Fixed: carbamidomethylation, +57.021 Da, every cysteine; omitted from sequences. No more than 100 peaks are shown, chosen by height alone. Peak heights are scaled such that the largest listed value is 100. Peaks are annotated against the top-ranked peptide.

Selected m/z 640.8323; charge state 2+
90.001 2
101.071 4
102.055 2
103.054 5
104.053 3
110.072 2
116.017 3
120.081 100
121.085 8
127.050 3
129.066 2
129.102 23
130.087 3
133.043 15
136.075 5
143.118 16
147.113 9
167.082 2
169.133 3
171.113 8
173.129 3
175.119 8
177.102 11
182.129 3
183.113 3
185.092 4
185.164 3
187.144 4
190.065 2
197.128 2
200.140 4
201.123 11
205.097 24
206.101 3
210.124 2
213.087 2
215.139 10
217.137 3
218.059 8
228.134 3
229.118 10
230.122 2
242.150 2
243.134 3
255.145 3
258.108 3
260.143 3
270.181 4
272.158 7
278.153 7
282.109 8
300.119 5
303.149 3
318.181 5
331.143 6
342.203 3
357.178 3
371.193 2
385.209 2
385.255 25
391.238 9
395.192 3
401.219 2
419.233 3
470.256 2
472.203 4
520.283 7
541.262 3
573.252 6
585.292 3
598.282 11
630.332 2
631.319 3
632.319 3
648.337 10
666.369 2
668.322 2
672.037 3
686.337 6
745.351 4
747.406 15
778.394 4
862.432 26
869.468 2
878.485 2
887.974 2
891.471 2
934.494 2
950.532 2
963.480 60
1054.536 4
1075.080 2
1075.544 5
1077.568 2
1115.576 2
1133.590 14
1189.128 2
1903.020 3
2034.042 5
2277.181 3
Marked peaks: y1 (147.113); y2 (278.153); y3 (391.238); y4 (520.283); y5 (648.337); y6 (747.406); y7 (862.432); y8 (963.480); y10 (1133.590); b2 (205.097); b3 (318.181); b4 (419.233); y1-H2O (129.102); y1-NH3 (130.087); y2-H2O (260.143); y5-H2O (630.332); y10-H2O (1115.576); b4-H2O (401.219); a2 (177.102); parent-NH3++ (632.319); int GI-CO (143.118); int GI (171.113); int IT-CO (187.144); int IT-H2O (197.128); int VQ-CO (200.140); int IT (215.139); int VQ (228.134); int EL (243.134); int QE (258.108); int GIT (272.158); int VQE (357.178); int QEL (371.193); int DVQE (472.203); immonium Q (101.071); immonium E (102.055); immonium M (104.053); immonium F (120.081); immonium F isotope (121.085); b2 isotope (206.101)
Putative peptide: FGITDVQELMK (prob. 99%)
PTMs: none; Molecular formula: C57H93N13O18S; Species: Nematostella vectensis; Neutral mass: 1279.650 Da; Residues the ladder does not order: none

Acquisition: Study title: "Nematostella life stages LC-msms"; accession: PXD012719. Source organism: Nematostella vectensis. Digestion enzyme: trypsin. Acquired on Q Exactive. Processing: isotope clusters collapsed and converted to charge 1; other peaks left as measured.